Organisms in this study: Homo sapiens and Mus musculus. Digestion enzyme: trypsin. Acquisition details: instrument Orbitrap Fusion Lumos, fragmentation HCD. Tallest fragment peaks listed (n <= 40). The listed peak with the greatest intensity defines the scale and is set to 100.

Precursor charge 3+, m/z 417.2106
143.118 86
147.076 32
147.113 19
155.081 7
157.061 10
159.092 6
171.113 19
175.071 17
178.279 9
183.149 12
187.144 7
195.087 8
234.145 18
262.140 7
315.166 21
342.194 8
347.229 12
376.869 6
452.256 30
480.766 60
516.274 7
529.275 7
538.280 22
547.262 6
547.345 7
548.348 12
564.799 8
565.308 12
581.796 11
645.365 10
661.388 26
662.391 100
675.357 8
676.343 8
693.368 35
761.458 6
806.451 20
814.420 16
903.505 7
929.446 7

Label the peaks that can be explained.
a2	147.08
y1	147.11
int GP	155.08
b2-H2O	157.06
b2	175.07
y2	262.14
y7²⁺	452.26
y8²⁺	480.77
y9-H2O²⁺	529.28
y9²⁺	538.28
int QRFD	547.26
y4	565.31
y10²⁺	581.80
y5-H2O	675.36
y5-NH3	676.34
y5	693.37
y6	806.45
y7	903.51

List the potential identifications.
SSDGPIQRFDK, probability 99%

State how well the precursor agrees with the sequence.
The m/z should be 417.2106 in theory, so the error is +0.1 ppm.

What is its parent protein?
Mediator of RNA polymerase II transcription subunit 29 (MED29, Q9NX70, Homo sapiens), residues 94 to 104.

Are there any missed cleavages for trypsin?
The count is 1, after R8.